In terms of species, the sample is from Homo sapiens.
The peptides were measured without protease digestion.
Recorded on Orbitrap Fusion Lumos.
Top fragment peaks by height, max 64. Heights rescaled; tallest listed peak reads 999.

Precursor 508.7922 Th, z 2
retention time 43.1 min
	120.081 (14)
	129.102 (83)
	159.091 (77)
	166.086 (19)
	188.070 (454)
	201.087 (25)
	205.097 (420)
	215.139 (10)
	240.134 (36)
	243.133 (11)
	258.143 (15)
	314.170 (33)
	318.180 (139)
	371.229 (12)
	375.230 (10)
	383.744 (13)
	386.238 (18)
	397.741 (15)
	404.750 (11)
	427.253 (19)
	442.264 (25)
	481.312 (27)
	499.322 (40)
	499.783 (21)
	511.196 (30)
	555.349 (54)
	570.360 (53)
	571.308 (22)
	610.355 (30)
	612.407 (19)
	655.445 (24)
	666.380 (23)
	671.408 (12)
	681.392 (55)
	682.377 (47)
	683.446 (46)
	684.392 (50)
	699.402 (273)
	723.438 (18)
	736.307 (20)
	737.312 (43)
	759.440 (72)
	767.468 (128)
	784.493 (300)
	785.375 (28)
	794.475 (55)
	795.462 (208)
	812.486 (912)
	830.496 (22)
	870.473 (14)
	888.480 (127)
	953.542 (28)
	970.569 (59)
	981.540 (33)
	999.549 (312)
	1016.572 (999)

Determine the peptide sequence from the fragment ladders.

A neutral mass of 1015.570 Da follows from the precursor at m/z 508.7922 with charge 2+.

y ions read from the C-terminal end; the starting point is water plus a proton (19.018):
y1 205.097: +186.079 = W
y2 318.180: +113.083 = L/I
y 759.440: +441.260 = a gap (residues unknown)
y 888.480: +129.040 = E
How far from the last y ion to MH+? 128.10 = K

We read the b series from the N-terminus, starting from a proton (1.007):
b2 258.143: +257.136 = a gap that fits A + W, or E + K, or R + T (order open)
b3 386.238: +128.095 = K
b4 499.322: +113.084 = L/I
b5 570.360: +71.038 = A
b6 699.402: +129.042 = E
b7 812.486: +113.084 = L/I
Last b -> MH+ - H2O (whole peptide): 186.08 = W

Matched peptide: KEKLAELW. Calculated mass: 1015.570 Da. Caveat: nothing in these steps tells L from I.

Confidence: high, 99%
Matched peaks: 1016.57 = p, 812.49 = b(7), 205.10 = y(1), 784.49 = a(7), 699.40 = b(6), 795.46 = b(7)-NH3, 318.18 = y(2), 888.48 = y(7), 159.09 = imm(W), 759.44 = y(6), 794.48 = b(7)-H2O, 681.39 = b(6)-H2O, 570.36 = b(5), 682.38 = b(6)-NH3, 499.32 = b(4), 240.13 = b(2)-H2O, 314.17 = int(LAE), 481.31 = b(4)-H2O, 442.26 = int(EKLA), 201.09 = int(AE), 499.78 = p-H2O(2+), 427.25 = int(LAEL), 386.24 = b(3), 397.74 = b(7)-H2O(2+), 258.14 = b(2), 870.47 = y(7)-H2O, 671.41 = a(6), 371.23 = int(EKL), 243.13 = int(EL), 215.14 = int(EL-CO)